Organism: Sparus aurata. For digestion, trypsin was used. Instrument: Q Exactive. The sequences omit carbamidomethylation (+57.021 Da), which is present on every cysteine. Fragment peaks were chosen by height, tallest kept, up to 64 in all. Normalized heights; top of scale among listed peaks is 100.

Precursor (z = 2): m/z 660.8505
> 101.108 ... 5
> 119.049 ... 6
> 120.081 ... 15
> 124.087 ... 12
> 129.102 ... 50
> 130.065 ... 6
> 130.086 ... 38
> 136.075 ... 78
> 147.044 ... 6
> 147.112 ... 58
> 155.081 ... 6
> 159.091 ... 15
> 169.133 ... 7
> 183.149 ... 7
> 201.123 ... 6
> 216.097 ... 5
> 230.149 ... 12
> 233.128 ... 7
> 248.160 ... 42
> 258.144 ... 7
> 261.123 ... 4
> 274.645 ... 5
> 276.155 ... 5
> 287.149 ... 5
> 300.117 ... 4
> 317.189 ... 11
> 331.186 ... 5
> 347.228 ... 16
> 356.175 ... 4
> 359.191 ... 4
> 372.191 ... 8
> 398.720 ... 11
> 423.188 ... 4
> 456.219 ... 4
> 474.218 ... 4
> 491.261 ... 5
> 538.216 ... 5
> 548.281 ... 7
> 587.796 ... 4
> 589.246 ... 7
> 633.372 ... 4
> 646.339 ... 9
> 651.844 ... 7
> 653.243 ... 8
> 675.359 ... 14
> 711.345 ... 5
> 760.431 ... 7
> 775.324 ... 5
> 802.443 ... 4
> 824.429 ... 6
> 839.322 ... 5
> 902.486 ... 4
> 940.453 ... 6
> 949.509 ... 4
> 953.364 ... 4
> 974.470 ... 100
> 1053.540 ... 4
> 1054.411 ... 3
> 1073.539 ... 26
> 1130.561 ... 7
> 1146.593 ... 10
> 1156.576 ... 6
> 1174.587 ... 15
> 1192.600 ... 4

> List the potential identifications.
- [-17.0265]-QFLFRPSDVTK (confidence 99%)

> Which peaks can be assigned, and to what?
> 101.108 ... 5 immonium K
> 119.049 ... 6 n/a
> 120.081 ... 15 immonium F
> 124.087 ... 12 n/a
> 129.102 ... 50 y1-H2O
> 130.065 ... 6 n/a
> 130.086 ... 38 y1-NH3
> 136.075 ... 78 n/a
> 147.044 ... 6 n/a
> 147.112 ... 58 y1
> 155.081 ... 6 n/a
> 159.091 ... 15 n/a
> 169.133 ... 7 n/a
> 183.149 ... 7 n/a
> 201.123 ... 6 VT internal
> 216.097 ... 5 n/a
> 230.149 ... 12 y2-H2O
> 233.128 ... 7 n/a
> 248.160 ... 42 y2
> 258.144 ... 7 n/a
> 261.123 ... 4 n/a
> 274.645 ... 5 n/a
> 276.155 ... 5 n/a
> 287.149 ... 5 n/a
> 300.117 ... 4 PSD internal
> 317.189 ... 11 n/a
> 331.186 ... 5 n/a
> 347.228 ... 16 y3
> 356.175 ... 4 n/a
> 359.191 ... 4 n/a
> 372.191 ... 8 b3
> 398.720 ... 11 n/a
> 423.188 ... 4 n/a
> 456.219 ... 4 RPSD internal
> 474.218 ... 4 n/a
> 491.261 ... 5 n/a
> 538.216 ... 5 n/a
> 548.281 ... 7 n/a
> 587.796 ... 4 b10(2+)
> 589.246 ... 7 n/a
> 633.372 ... 4 n/a
> 646.339 ... 9 y6
> 651.844 ... 7 parent-H2O(2+)
> 653.243 ... 8 n/a
> 675.359 ... 14 b5
> 711.345 ... 5 n/a
> 760.431 ... 7 n/a
> 775.324 ... 5 n/a
> 802.443 ... 4 y7
> 824.429 ... 6 n/a
> 839.322 ... 5 n/a
> 902.486 ... 4 n/a
> 940.453 ... 6 n/a
> 949.509 ... 4 y8
> 953.364 ... 4 n/a
> 974.470 ... 100 b8
> 1053.540 ... 4 n/a
> 1054.411 ... 3 n/a
> 1073.539 ... 26 b9
> 1130.561 ... 7 n/a
> 1146.593 ... 10 a10
> 1156.576 ... 6 b10-H2O
> 1174.587 ... 15 b10
> 1192.600 ... 4 n/a
Likely also present: YPIEHGIITNWDDM[+15.9949]EK/3 at m/z 659.64, with 261.123 -> b2, 276.155 -> y2, 423.188 -> y3, 538.216 -> y4, 653.243 -> y5, 839.322 -> y6, 953.364 -> y7, 1054.411 -> y8